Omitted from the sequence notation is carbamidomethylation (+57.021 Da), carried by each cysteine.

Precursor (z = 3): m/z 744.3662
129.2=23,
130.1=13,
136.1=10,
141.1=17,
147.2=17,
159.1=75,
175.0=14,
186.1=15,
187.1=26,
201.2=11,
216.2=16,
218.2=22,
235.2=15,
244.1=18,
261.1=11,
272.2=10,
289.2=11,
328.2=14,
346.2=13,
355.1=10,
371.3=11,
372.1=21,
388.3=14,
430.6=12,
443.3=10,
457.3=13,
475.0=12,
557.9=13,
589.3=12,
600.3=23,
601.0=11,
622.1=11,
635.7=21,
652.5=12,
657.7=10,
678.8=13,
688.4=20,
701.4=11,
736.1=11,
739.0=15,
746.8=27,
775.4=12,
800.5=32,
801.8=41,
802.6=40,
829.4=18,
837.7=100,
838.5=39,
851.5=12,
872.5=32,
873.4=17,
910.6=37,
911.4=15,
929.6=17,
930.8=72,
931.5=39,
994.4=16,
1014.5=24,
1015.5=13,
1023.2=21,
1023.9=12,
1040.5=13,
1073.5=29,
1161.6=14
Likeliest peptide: GEGQWALGYREPLNANEQAK
Reliability: 99%
Modifications: none; Chemical formula: C97H147N29O32; Calculated monoisotopic mass: 2230.0767 Da; Error: +0.0 ppm; Share of listed intensity explained: 37%; Bonds covered: 10 of 19; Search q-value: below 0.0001; Species: Mycolicibacterium smegmatis
Peaks accounted for: 136.1 imm(Y); 147.2 y1; 159.1 imm(W); 187.1 b2; 216.2 a3; 218.2 y2; 244.1 b3; 328.2 y3-H2O; 346.2 y3; 372.1 b4; 589.3 y5; 635.7 y11^2; 801.8 y14^2; 837.7 y15^2; 930.8 y16^2; 1023.2 y18^2

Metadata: Biological source: Mycolicibacterium smegmatis. Experimental condition: material: whole cells; medium: Middlebrook 7H9; time: mid-exponential phase (OD600 0.8); genotype: wild type. Peptides were produced with trypsin as the protease. Note that the instrument was Orbitrap Fusion. Low-resolution MS/MS; allow 0.5 m/z on fragment masses.